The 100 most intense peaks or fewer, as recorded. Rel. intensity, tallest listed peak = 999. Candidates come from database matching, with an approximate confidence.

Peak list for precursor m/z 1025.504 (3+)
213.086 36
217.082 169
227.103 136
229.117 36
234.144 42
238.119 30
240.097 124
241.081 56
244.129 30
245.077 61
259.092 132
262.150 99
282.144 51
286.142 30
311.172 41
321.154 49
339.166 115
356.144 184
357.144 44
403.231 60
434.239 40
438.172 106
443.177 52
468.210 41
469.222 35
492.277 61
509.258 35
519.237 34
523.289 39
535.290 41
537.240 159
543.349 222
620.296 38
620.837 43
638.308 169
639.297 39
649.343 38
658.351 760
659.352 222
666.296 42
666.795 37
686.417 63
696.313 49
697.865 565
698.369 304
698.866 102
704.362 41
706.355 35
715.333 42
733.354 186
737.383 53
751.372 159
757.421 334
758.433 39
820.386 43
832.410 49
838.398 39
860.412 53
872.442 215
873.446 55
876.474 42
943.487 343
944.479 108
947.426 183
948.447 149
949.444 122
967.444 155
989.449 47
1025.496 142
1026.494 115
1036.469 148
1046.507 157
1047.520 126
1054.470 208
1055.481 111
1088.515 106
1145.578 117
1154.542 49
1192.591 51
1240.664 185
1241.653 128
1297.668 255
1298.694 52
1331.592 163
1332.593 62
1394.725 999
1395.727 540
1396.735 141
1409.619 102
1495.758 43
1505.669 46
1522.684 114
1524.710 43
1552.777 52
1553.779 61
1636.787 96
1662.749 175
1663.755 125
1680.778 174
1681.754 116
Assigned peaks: 262.150 (y2 +SR), 658.351 (y6), 757.421 (y7 +V), 872.442 (y8 +D), 943.487 (y9 +A), 1240.664 (y12 +PSL), 620.837 (y12^2), 1297.668 (y13 +G), 649.343 (y13^2), 1394.725 (y14 +P), 697.865 (y14^2), 1495.758 (y15 +T), 1552.777 (y16 +G), 438.172 (b4), 537.240 (b5 +V), 751.372 (b7 +TI), 838.398 (b8 +S), 967.444 (b9 +E), 1054.470 (b10 +S), 1409.619 (b13 +PEE), 1522.684 (b14 +L), 1680.778 (b16 +GT), 244.129 (y4-NH3^2), 519.237 (b5-H2O), 733.354 (b7-H2O), 820.386 (b8-H2O), 1036.469 (b10-H2O), 696.313 (b13-H2O^2), 1505.669 (b14-NH3), 1662.749 (b16-H2O), 1025.496 (prec^3), 217.082 (int(SE)), 227.103 (int(PE)), 241.081 (int(EE-H2O)), 259.092 (int(EE)), 286.142 (int(ADV)), 339.166 (int(PGPS)), 356.144 (int(PEE)), 443.177 (int(ESPE)), 523.289 (int(PGPSLA)), 357.144 (int(PEE) 13C), 659.352 (y6 13C), 698.369 (y14^2 13C), 698.866 (y14^2 13C2), 873.446 (y8 13C), 1055.481 (b10 13C), 1395.727 (y14 13C), 1396.735 (y14 13C2), 1553.779 (y16 13C), 1663.755 (b16-H2O 13C)
Candidate: ENGHVTISESPEELGTPGPSLADVPGLESR - secure, 99%
Mods: none
Calculated monoisotopic mass: 3073.4840 Da
Intensity explained: 70%
Backbone bonds with an ion: 17 of 29
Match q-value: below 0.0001
Measured neutral mass: 3073.490 Da
Order not shown by the fragments: E1-H4, T6-I7, P11-E13, P19-L21, P25-E28, S29-R30

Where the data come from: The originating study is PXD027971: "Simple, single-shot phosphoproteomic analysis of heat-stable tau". Species listed for the study: Macaca mulatta and Rattus norvegicus. Recorded for this sample: material: dorsolateral prefrontal cortex; time: 19.5 years of age; age group: aged, low tau phosphorylation; extract: heat-stable fraction, total lysate (unenriched). Peptides were produced with trypsin as the protease. Instrument = Q Exactive.